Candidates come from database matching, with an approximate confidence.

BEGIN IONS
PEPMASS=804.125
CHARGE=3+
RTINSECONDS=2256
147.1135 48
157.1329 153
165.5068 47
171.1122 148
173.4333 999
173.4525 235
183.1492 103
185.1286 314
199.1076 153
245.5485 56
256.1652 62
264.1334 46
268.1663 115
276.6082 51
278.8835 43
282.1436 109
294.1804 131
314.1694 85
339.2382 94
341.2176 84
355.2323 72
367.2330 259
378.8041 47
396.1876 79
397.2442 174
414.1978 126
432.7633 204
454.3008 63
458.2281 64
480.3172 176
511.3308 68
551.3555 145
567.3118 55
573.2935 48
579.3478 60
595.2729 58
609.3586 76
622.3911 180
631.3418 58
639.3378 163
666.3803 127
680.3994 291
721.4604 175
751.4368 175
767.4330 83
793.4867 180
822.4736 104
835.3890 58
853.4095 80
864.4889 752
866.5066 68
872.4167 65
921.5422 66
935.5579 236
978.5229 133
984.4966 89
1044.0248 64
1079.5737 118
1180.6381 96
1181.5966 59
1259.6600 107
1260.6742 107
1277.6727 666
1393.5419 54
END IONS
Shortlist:
1. IAEPIGVIAAVVPTTNPTSTAIFK - 0.99
Modifications: none | Chemical formula: C111H184N26O33 | Calculated mass: 2409.3519 Da | Explained intensity: 59% | Backbone bonds with an ion: 15 of 23 | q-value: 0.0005 | From protein: Aldehyde-alcohol dehydrogenase (adhE1, Q184F6) | Residues: 105-128 | Species: Clostridioides difficile | Precursor neutral mass: 2409.353 Da
Marked peaks:
* 147.1135 = y1
* 294.1804 = y2
* 579.3478 = y5
* 666.3803 = y6
* 767.4330 = y7
* 864.4889 = y8
* 978.5229 = y9
* 1079.5737 = y10
* 1180.6381 = y11
* 1277.6727 = y12
* 639.3378 = y12 2+
* 185.1286 = b2
* 314.1694 = b3
* 680.3994 = b7
* 793.4867 = b8
* 935.5579 = b10
* 1259.6600 = y12-H2O
* 157.1329 = a2
* 171.1122 = IG internal
* 199.1076 = PT internal
* 256.1652 = IAA internal
* 268.1663 = PIG internal
* 341.2176 = GVIA internal
* 355.2323 = VIAA internal
* 367.2330 = PIGV internal
* 397.2442 = VVPT internal
* 414.1978 = PTTN internal
* 458.2281 = PTSTA internal
* 480.3172 = PIGVI internal
* 551.3555 = PIGVIA internal
* 1260.6742 = y12-H2O M+1

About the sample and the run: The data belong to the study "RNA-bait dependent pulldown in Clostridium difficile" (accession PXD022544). The sample was prepared from Clostridioides difficile 630. Conditions of this sample: strain: 630; material: cell lysate; extract: RNA-bait pull-down eluate (streptavidin beads). Proteolysis: trypsin. Fragment spectra were generated by HCD and measured on Orbitrap Fusion.